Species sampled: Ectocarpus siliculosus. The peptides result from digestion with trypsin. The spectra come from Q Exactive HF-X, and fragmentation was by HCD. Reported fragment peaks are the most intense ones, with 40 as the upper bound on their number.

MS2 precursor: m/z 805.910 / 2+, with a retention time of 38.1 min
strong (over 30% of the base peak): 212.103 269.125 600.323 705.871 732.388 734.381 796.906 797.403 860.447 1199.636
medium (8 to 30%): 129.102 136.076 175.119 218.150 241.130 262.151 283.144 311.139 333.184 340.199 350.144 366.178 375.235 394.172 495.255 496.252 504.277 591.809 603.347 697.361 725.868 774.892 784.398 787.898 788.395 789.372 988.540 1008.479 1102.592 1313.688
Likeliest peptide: [Acetyl]-TGPNPNKQEVEISR, probability 99%
Modified residues: acetylation on the N-terminus; Formula: C67H111N21O25; Calculated mass: 1609.8060 Da; Protein's organism: Ectocarpus siliculosus; Order not shown by the fragments: none
Marked peaks: [(175.119, "y1"), (262.151, "y2"), (375.235, "y3"), (504.277, "y4"), (603.347, "y5"), (732.388, "y6"), (860.447, "y7"), (988.540, "y8"), (1102.592, "y9"), (1199.636, "y10"), (600.323, "y10++"), (1313.688, "y11"), (705.871, "y12++"), (734.381, "y13++"), (1008.479, "b9"), (591.809, "y10-NH3++"), (697.361, "y12-NH3++"), (725.868, "y13-NH3++"), (394.172, "b4-H2O"), (796.906, "p-H2O++"), (797.403, "p-NH3++"), (212.103, "internal PN"), (269.125, "internal GPN"), (340.199, "internal PNK"), (366.178, "internal GPNP")]